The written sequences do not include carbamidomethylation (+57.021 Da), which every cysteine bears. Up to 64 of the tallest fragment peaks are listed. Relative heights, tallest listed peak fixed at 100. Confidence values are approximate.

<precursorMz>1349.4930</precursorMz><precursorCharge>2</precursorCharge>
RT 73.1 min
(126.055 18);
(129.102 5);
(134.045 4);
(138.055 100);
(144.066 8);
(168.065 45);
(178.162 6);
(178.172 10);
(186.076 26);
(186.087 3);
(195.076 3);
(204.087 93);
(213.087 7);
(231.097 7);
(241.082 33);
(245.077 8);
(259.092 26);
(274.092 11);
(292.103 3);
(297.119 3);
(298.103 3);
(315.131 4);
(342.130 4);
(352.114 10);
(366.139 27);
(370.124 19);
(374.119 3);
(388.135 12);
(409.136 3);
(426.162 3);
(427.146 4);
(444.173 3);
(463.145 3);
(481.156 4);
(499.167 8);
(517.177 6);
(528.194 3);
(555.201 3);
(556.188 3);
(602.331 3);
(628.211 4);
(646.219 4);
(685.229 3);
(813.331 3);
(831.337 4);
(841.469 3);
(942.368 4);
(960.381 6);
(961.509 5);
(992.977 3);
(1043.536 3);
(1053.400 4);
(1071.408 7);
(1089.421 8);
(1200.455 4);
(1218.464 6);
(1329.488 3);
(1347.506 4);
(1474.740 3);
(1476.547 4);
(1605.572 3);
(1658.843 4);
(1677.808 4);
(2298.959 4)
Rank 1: EEEEEGEKEEEEEGQEEEEEED 90%; or EEEEEGKEEEEEEGQEEEEEED 10%
Mods: none | Elemental formula: C104H152N24O60 | Monoisotopic mass: 2696.9581 Da | Precursor mass error: +5.0 ppm | Explained intensity: 30% | Cleavages seen: 10 of 21 | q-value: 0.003 | Protein match: Neurofilament medium polypeptide (Nefm, P08553) | Residues: 511-532 | Peptide ends: one end was not made by the enzyme | Order not fixed by the main ion series: G6-K8, E13-E21
What each peak is, assuming the first:
134.045,y1
231.097,a2
241.082,b2-H2O
245.077,y2-H2O
259.092,b2
297.119,internal EGQ-H2O
315.131,internal EGQ
370.124,b3-H2O
374.119,y3-H2O
388.135,b3
444.173,internal EEGQ
499.167,b4-H2O
517.177,b4
628.211,b5-H2O
646.219,b5
685.229,b6-H2O
942.368,b8-H2O
960.381,b8
1071.408,b9-H2O
1089.421,b9
1200.455,b10-H2O
1218.464,b10
1329.488,b11-H2O
1347.506,b11
1476.547,b12

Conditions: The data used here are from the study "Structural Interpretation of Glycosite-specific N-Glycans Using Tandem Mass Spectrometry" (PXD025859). Sample details: organism: Mus musculus; material: brain; treatment: untreated; extract: C18 desalting, MAX then HILIC glycopeptide enrichment. The sample was digested using trypsin. Acquired on Orbitrap Fusion Lumos with HCD.